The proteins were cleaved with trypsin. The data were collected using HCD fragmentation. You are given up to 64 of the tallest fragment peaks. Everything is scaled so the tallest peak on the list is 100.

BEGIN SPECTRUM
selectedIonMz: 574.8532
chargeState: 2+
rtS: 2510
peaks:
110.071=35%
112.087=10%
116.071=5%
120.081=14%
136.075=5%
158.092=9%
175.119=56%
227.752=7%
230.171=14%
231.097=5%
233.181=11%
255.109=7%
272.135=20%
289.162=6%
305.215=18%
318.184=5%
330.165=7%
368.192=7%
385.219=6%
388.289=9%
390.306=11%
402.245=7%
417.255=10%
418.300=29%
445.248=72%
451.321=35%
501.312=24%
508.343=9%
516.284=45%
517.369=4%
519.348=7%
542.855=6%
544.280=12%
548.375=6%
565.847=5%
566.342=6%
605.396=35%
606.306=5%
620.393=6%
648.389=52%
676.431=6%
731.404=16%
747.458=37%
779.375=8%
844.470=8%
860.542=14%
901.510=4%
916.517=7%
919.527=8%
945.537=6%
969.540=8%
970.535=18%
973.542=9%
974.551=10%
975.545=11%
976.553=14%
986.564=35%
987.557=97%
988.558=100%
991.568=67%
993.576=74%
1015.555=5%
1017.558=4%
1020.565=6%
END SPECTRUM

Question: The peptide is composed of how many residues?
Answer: It contains 7 residues.

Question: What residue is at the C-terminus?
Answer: Arginine (R)

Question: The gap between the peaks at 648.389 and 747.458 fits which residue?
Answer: Taking the difference yields 99.069, in agreement with valine (V), residue mass 99.068.

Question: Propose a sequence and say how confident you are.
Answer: (tmtpro)-LTEVLNR
ID confidence: near certain, 99%
Close rivals: none

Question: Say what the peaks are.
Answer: immonium R-NH3 (112.087) | y1-NH3 (158.092) | y1 (175.119) | y2-NH3 (272.135) | y2 (289.162) | cleaved tag (305.215) | internal TEV (330.165) | y3-NH3 (385.219) | a1 (390.306) | y3 (402.245) | b1 (418.300) | y4 (501.312) | b2 (519.348) | precursor-H2O++ (565.847) | precursor-NH3++ (566.342) | a3 (620.393) | b3 (648.389) | y6 (731.404) | b4 (747.458) | b5 (860.542)

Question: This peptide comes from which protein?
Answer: tRNA (32-2'-O)-methyltransferase regulator THADA (THADA, Q6YHU6), residues 1119 to 1125; number of other genes with the same peptide: 1.

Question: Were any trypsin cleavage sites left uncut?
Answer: Zero missed sites.

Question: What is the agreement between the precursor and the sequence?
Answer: Referenced to the computed m/z of 574.8516, the error is +2.9 ppm.